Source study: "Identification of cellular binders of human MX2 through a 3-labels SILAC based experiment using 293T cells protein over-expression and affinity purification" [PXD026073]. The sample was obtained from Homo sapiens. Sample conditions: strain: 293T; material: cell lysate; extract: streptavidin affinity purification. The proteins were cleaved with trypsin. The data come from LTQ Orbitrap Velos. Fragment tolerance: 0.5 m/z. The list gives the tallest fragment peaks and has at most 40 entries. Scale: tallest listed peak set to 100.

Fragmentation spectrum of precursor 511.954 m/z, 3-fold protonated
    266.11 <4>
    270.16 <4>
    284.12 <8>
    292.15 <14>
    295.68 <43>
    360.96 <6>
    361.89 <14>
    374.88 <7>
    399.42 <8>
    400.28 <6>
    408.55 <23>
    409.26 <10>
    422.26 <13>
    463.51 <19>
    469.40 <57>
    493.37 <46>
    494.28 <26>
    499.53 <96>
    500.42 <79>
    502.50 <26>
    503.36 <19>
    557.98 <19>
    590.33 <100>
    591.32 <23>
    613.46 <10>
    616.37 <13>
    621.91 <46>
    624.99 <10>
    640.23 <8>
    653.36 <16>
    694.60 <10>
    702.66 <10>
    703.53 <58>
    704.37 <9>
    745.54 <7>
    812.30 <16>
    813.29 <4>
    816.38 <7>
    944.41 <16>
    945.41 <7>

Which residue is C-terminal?
That is arginine (R).

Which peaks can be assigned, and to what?
y3 = 422.26, y4 = 493.37, y5 = 590.33, y5 2+ = 295.68, y6 2+ = 361.89, y9 2+ = 557.98, y10 2+ = 621.91, y11 2+ = 703.53, y11 3+ = 469.40, b3 = 292.15, b7 = 812.30, b8 = 944.41, y11-H2O 2+ = 694.60, y5 iso1 = 591.32, b7 iso1 = 813.29, b8 iso1 = 945.41

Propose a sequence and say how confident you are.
{"GAYQDR(+6.02)DK(+4.03)PAQIR(+6.02)": "99%"}

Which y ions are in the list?
y3, y4, y5, y6, y9, y10 and y11.

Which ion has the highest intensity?
The ion at m/z 590.33 is y5, corresponding to the last 5 residues (PAQIR), charge 1+.